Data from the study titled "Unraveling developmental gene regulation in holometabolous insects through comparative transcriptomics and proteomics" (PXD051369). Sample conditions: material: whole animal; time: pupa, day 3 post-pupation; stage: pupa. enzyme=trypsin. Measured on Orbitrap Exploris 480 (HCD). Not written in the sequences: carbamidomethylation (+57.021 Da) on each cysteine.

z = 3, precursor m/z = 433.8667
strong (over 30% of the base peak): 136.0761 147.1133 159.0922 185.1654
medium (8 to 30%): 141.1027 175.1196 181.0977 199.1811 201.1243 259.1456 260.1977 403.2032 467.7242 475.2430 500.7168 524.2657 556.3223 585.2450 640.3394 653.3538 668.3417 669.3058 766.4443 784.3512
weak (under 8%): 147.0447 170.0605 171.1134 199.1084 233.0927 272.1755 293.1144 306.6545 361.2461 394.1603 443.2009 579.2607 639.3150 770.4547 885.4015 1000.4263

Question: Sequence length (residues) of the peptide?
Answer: Length: 11 residues.

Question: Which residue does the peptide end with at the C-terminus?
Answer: R, that is, arginine.

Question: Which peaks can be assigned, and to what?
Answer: 159.0922 is W immonium, 175.1196 is y1, 272.1755 is a2, 306.6545 is y5²⁺, 443.2009 is y8²⁺, 475.2430 is y4, 500.7168 is y9²⁺, 585.2450 is y10-NH3²⁺, 784.3512 is y7, 885.4015 is y8, 1000.4263 is y9

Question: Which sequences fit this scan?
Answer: IWDTDGHGGWR [firm]

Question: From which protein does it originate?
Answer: Sec13-like protein (732957, Q1HPY4), residues 46 to 56.

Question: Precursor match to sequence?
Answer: Expected m/z 433.8670; deviation -0.7 ppm.

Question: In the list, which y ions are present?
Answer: y1, y4, y5, y7, y8 and y9.